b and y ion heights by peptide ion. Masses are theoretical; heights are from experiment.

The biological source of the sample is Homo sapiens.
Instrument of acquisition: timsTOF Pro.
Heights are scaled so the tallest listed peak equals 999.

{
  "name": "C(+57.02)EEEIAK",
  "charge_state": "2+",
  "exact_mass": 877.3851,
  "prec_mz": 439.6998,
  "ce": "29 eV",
  "ions": [[331.234,999,"y_3"],[661.250,565,"b_5"],[290.081,556,"b_2"],[718.362,517,"y_6"],[419.123,497,"b_3"],[460.277,482,"y_4"],[218.150,443,"y_2"],[589.319,195,"y_5"],[548.166,127,"b_4"]]
}

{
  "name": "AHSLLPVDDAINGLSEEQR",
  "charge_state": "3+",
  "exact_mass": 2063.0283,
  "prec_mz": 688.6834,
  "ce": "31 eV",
  "ions": [[932.443,999,"y_8"],[648.295,933,"y_5"],[833.452,734,"b_8"],[432.220,608,"y_3"],[510.261,578,"b_10^2+"],[522.303,566,"b_5"],[474.743,518,"b_9^2+"],[303.178,457,"y_2"],[1045.527,439,"y_9"],[310.182,421,"b_6^2+"],[652.336,421,"b_13^2+"],[761.379,415,"y_6"],[828.415,385,"y_15^2+"],[818.400,367,"y_7"],[1116.564,355,"y_10"],[1019.516,331,"b_10"],[718.425,319,"b_7"],[1132.600,319,"b_11"],[561.263,259,"y_4"],[558.786,120,"y_10^2+"]]
}

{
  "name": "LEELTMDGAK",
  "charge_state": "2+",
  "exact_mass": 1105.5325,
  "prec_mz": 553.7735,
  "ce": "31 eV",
  "ions": [[993.456,999,"y_9"],[864.413,851,"y_8"],[390.198,745,"y_4"],[622.286,581,"y_6"],[275.171,571,"y_3"],[717.349,560,"b_6"],[735.371,444,"y_7"],[243.134,439,"b_2"],[521.239,386,"y_5"],[832.376,333,"b_7"],[372.177,58,"b_3"]]
}

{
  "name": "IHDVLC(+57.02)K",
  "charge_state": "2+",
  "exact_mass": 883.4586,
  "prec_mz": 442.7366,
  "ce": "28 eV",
  "ions": [[420.228,999,"y_3"],[519.296,969,"y_4"],[307.143,870,"y_2"],[634.323,682,"y_5"],[251.150,618,"b_2"],[366.177,485,"b_3"],[465.246,440,"b_4"],[578.330,396,"b_5"],[771.382,272,"y_6"]]
}

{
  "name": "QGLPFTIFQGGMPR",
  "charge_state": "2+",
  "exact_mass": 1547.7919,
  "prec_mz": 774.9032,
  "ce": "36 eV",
  "ions": [[1006.514,999,"y_9"],[396.224,980,"b_4"],[299.171,666,"b_3"],[1250.635,666,"y_11"],[792.382,525,"y_7"],[1146.594,468,"b_11"],[905.466,403,"y_8"],[645.314,301,"y_6"],[517.255,250,"y_5"],[1153.582,250,"y_10"]]
}

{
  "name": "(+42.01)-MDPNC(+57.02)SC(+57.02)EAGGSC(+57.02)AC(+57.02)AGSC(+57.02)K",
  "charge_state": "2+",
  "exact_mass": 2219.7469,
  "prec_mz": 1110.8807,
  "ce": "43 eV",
  "ions": [[1107.354,999,"b_9"],[500.181,958,"b_4"],[907.274,949,"b_7"],[1036.317,891,"b_8"],[913.332,807,"y_8"],[451.197,766,"y_4"],[660.212,766,"b_5"],[394.175,699,"y_3"],[522.234,674,"y_5"],[682.265,666,"y_6"],[1057.386,575,"y_10"],[1474.518,575,"y_14"],[1114.407,558,"y_11"],[1185.445,375,"y_12"],[753.302,366,"y_7"],[747.244,166,"b_6"]]
}

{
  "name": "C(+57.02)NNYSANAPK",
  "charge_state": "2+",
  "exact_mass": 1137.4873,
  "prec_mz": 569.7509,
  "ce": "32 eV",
  "ions": [[864.421,999,"y_8"],[429.246,959,"y_4"],[895.336,837,"b_8"],[315.203,747,"y_3"],[389.124,650,"b_3"],[587.315,552,"y_6"],[750.378,439,"y_7"]]
}

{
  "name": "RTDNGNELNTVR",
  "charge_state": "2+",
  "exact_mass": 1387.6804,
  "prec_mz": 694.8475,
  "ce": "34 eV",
  "ions": [[1232.587,999,"y_11"],[658.290,879,"b_6"],[1131.539,657,"y_10"],[602.362,472,"y_5"],[1016.512,453,"y_9"]]
}

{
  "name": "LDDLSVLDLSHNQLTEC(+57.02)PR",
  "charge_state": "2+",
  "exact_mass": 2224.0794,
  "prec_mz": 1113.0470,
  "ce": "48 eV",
  "ions": [[643.330,999,"b_6"],[344.145,739,"b_3"],[544.261,669,"b_5"],[775.377,569,"y_6"],[903.435,549,"y_7"],[1322.659,549,"b_12"],[662.293,519,"y_5"],[1017.478,509,"y_8"],[871.441,350,"b_8"],[1354.653,260,"y_11"]]
}

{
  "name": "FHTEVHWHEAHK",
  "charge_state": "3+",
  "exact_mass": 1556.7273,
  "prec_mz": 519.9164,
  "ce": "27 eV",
  "ions": [[614.293,999,"b_5"],[522.262,767,"y_8^2+"],[515.225,745,"b_4"],[637.307,734,"y_10^2+"],[472.728,635,"y_7^2+"],[706.318,480,"b_11^2+"],[807.390,475,"y_6"],[621.310,409,"y_5"],[285.135,386,"b_2"],[355.209,386,"y_3"],[1043.517,298,"y_8"],[751.352,265,"b_6"],[1172.560,260,"y_9"],[637.789,166,"b_10^2+"]]
}

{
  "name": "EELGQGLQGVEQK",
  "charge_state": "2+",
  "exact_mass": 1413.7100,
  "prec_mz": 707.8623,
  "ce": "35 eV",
  "ions": [[688.362,999,"y_6"],[858.468,999,"y_8"],[727.362,787,"b_7"],[560.304,707,"y_5"],[404.214,519,"y_3"],[275.171,448,"y_2"],[1043.548,448,"y_10"],[614.278,424,"b_6"],[986.527,405,"y_9"],[259.092,325,"b_2"],[1011.511,302,"b_10"],[557.257,292,"b_5"],[801.446,278,"y_7"],[912.442,236,"b_9"],[1156.632,198,"y_11"]]
}

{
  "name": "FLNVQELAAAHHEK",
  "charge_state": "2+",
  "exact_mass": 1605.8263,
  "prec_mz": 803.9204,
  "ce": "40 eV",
  "ions": [[763.385,999,"y_7"],[1133.570,942,"y_10"],[413.214,877,"y_3"],[1005.511,796,"y_9"],[692.347,715,"y_6"],[602.330,707,"b_5"],[731.372,699,"b_6"],[621.310,674,"y_5"],[550.273,585,"y_4"],[1331.686,544,"b_12"],[915.493,406,"b_8"],[375.203,382,"b_3"],[876.469,341,"y_8"],[1346.681,179,"y_12"],[1232.638,89,"y_11"],[474.271,81,"b_4"]]
}